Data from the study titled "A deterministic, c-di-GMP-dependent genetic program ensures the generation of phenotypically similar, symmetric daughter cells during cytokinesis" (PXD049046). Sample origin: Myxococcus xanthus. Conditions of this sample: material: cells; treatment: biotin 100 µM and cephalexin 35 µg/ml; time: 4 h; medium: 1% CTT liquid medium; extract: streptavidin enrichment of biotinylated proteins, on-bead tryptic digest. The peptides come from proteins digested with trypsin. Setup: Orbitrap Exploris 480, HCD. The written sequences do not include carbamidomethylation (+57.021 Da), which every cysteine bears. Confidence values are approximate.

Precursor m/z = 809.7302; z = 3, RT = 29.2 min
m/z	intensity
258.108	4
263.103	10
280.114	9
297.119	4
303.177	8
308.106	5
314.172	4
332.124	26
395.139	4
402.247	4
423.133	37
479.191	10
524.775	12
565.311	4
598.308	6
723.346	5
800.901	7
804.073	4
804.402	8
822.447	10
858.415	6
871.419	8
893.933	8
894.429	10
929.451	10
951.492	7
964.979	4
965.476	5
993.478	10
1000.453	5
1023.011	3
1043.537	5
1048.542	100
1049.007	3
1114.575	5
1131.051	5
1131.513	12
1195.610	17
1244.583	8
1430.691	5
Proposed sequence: IAEQGAAADGLSVIMEGHTQWSR
Posterior probability: 99%
Elemental formula: C103H163N31O35S
Error: +1.6 ppm
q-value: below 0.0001
Observed mass: 2426.169 Da
Residues the ladder does not order: I1-E3, G10-L11, S12-V13, G17-R23
Peak annotations: 258.108 is int. AAD, 314.172 is b3, 800.901 is y14^2, 858.415 is y15^2, 871.419 is y7, 893.933 is y16^2, 894.429 is y16^2 13C, 929.451 is y17^2, 964.979 is y18^2, 965.476 is y18^2 13C, 993.478 is y19^2, 1000.453 is y8, 1049.007 is y20-17^2, 1131.513 is y9, 1244.583 is y10, 1430.691 is y12
Probably mixed in: DFCFPEGSLYVAGR, 2+, precursor 809.37. Ions: 263.103 is b2, 303.177 is y3, 402.247 is y4, 423.133 is b3, 565.311 is y5, 822.447 is y8, 951.492 is y9, 1048.542 is y10, 1195.610 is y11